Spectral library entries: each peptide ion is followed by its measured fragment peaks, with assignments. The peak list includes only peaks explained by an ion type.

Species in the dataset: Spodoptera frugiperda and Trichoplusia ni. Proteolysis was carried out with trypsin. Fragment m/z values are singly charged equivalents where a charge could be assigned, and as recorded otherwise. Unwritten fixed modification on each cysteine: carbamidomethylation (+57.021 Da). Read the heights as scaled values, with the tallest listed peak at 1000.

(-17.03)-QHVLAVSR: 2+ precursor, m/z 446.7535
158.093; 18 "y1-NH3"
175.119; 83 "y1"
185.129; 18 "int. LA"
187.108; 28 "int. VS"
221.104; 325 "a2"
245.125; 70 "y2-NH3"
249.099; 1000 "b2"
262.149; 95 "y2"
284.197; 31 "int. VLA"
320.172; 96 "a3"
344.195; 24 "y3-NH3"
348.167; 406 "b3"
361.218; 172 "y3"
414.247; 14 "y4-H2O"
432.257; 600 "y4"
461.251; 101 "b4"
527.330; 16 "y5-H2O"
528.319; 14 "y5-NH3"
532.289; 51 "b5"
545.341; 832 "y5"
644.410; 537 "y6"
781.471; 25 "y7"
Confidence: high

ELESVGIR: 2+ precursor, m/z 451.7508
143.118; 33 "int. GI-CO"
158.092; 43 "y1-NH3"
171.113; 19 "int. GI"
175.119; 208 "y1"
189.087; 19 "int. ES-CO"
199.072; 95 "int. ES-H2O"
215.139; 560 "a2"
217.082; 34 "int. ES"
222.650; 17 "y4 2+"
225.124; 197 "b2-H2O"
243.134; 88 "b2"
271.176; 21 "y2-NH3"
288.203; 42 "y2"
328.198; 69 "y3-NH3"
345.225; 783 "y3"
354.166; 101 "b3-H2O"
427.266; 21 "y4-NH3"
441.200; 47 "b4-H2O"
444.293; 297 "y4"
513.313; 21 "y5-H2O"
514.302; 16 "y5-NH3"
531.326; 928 "y5"
642.358; 244 "y6-H2O"
660.368; 1000 "y6"
773.456; 58 "y7"
Confidence: high